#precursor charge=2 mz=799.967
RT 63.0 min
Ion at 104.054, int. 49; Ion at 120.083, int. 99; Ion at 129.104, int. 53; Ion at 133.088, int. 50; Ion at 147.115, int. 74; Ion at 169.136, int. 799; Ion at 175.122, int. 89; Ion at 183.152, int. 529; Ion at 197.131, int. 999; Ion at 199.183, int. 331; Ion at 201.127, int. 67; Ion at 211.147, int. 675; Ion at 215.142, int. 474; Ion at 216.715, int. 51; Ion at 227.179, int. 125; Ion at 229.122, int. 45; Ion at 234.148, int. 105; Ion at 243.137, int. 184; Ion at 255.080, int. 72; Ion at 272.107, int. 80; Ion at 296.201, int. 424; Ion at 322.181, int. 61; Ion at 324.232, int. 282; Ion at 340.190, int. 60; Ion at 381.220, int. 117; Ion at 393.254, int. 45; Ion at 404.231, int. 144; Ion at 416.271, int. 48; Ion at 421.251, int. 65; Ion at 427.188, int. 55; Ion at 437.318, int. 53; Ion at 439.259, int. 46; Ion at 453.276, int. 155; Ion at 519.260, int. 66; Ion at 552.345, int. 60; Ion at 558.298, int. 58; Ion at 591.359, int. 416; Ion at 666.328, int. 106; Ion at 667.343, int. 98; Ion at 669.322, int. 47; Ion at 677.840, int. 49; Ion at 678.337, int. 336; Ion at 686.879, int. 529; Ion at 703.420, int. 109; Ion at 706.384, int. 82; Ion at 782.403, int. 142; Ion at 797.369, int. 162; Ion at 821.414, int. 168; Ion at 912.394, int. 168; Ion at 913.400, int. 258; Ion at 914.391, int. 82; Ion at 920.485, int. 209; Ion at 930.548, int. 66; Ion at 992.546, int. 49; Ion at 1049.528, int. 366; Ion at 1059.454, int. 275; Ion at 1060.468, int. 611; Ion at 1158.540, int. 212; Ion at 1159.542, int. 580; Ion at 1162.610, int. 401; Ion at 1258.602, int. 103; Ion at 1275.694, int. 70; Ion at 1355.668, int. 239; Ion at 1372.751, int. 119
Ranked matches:
1. LIPLIEVDDPIFSK [99%]
Modifications: none
Monoisotopic mass: 1597.8967 Da
Share of listed intensity explained: 30%
Backbone bonds with an ion: 11 of 13
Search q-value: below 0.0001
Measured neutral mass: 1597.919 Da
Annotated peaks: {"imm. F": 120.08, "y(1)-H2O": 129.10, "y(1)": 147.12, "a(2)": 199.18, "b(2)": 227.18, "y(2)": 234.15, "b(3)": 324.23, "y(3)": 381.22, "int(VDDP)": 427.19, "b(4)": 437.32, "int(PLIE)": 453.28, "int(PLIEV)": 552.35, "y(5)": 591.36, "y(12)^2": 686.88, "y(6)": 706.38, "y(7)": 821.41, "y(8)": 920.49, "y(9)": 1049.53, "y(10)": 1162.61, "y(11)": 1275.69, "y(12)": 1372.75}

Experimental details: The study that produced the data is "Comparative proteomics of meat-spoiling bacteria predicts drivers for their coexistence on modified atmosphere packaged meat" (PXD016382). Experimental condition: material: bacterial cells; medium: meat simulation medium; time: exponential growth phase. Cleaved with trypsin. Fragment spectra were generated by HCD and measured on Q Exactive HF-X.